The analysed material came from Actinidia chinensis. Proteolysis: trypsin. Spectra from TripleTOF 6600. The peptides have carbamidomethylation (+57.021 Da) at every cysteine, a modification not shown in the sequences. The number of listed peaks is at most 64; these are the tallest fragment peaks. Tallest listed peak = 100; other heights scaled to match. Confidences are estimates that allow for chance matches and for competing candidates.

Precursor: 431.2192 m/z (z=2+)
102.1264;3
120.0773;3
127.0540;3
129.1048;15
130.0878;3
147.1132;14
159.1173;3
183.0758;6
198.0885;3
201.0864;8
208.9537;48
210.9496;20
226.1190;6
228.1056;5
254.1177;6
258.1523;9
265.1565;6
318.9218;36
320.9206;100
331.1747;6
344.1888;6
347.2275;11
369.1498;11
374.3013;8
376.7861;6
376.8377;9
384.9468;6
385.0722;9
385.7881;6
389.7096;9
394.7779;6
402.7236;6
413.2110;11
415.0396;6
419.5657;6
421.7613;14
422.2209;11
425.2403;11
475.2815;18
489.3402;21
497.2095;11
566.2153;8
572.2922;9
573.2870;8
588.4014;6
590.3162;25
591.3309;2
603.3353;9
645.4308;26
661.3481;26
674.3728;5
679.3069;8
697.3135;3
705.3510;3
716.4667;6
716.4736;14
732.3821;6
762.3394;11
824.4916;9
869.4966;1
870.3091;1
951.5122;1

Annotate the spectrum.
147.1132  y1
347.2275  y3
475.2815  y4
590.3162  y5
661.3481  y6
331.1747  y6²⁺
732.3821  y7
201.0864  b2
130.0878  y1-NH3
573.2870  y5-NH3
183.0758  b2-H2O
254.1177  b3-H2O
697.3135  b7-H2O
422.2209  precursor-H2O²⁺

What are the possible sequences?
EAADQSLK [99%]

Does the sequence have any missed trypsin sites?
Missed cleavages: none.

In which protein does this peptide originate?
14-3-3-like protein (CEY00_Acc19134, A0A2R6QCK2), residues 146 to 153 (shared; other genes: 1).

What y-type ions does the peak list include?
y1, y3, y4, y5, y6 and y7.